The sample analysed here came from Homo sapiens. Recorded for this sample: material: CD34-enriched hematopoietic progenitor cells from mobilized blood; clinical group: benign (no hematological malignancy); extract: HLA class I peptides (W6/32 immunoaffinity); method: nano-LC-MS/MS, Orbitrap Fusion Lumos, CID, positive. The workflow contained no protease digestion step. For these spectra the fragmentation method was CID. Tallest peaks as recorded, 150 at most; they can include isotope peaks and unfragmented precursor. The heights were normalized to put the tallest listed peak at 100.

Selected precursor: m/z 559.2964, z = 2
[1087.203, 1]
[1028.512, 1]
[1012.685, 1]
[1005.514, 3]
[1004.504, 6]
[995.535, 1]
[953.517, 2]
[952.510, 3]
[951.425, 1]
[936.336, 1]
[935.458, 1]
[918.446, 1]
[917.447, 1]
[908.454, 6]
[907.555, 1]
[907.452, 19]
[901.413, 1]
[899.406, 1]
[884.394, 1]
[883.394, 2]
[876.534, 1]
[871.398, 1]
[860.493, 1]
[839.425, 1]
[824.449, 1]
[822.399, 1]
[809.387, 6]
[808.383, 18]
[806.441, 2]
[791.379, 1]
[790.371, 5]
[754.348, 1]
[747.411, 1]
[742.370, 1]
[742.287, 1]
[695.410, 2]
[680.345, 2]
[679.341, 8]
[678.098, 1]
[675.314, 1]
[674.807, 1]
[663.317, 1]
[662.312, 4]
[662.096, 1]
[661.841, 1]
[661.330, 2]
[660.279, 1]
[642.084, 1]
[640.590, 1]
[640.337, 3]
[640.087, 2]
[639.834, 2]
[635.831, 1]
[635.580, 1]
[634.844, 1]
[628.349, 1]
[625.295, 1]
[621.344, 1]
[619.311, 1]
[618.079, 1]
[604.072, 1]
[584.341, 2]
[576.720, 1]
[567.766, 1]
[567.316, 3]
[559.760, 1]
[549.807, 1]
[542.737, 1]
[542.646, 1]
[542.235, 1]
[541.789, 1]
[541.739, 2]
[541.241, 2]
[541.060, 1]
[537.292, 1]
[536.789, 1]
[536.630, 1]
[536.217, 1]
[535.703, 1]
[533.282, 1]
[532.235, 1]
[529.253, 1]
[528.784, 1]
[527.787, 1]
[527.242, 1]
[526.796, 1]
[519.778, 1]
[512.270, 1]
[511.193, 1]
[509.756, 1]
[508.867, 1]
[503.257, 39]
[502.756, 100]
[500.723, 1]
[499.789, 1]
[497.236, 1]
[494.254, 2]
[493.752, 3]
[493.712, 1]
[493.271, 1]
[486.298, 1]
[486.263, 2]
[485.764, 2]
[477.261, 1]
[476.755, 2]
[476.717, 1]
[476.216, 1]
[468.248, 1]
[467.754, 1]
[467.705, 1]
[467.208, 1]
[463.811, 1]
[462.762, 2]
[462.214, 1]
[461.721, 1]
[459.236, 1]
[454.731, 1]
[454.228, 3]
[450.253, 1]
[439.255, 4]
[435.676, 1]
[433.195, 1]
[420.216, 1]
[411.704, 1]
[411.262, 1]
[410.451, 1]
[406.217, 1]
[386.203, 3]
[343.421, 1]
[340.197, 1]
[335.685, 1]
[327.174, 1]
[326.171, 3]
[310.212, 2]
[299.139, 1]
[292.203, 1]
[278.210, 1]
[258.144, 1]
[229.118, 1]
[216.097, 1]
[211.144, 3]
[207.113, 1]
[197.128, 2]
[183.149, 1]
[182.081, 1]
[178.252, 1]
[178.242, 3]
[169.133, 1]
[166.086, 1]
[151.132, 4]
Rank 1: IPVEQKEGAF
Assignment confidence: 0.99
Other candidates: n/a
PTMs: none
Chemical formula: C51H80N12O16
Monoisotopic mass: 1116.5815 Da
Mass error: -2.9 ppm
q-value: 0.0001
Observed mass: 1116.578 Da
Order taken from the database: G8-A9
Ion assignments:
166.086  y1
679.341  y6
808.383  y7
907.452  y8
454.228  y8++
1004.504  y9
502.756  y9++
211.144  b2
310.212  b3
439.255  b4
567.316  b5
695.410  b6
824.449  b7
952.510  b9
476.755  b9++
661.330  y6-H2O
662.312  y6-NH3
790.371  y7-H2O
493.752  y9-H2O++
292.203  b3-H2O
806.441  b7-H2O
467.754  b9-H2O++
468.248  b9-NH3++
183.149  a2
411.262  a4
169.133  internal PV-CO
197.128  internal PV
229.118  internal VE
258.144  internal KE
326.171  internal PVE
386.203  internal EQK
327.174  internal PVE isotope
454.731  y8++ isotope
477.261  b9++ isotope
494.254  y9-H2O++ isotope
503.257  y9++ isotope
663.317  y6-NH3 isotope
680.345  y6 isotope
791.379  y7-H2O isotope
809.387  y7 isotope
908.454  y8 isotope
953.517  b9 isotope
1005.514  y9 isotope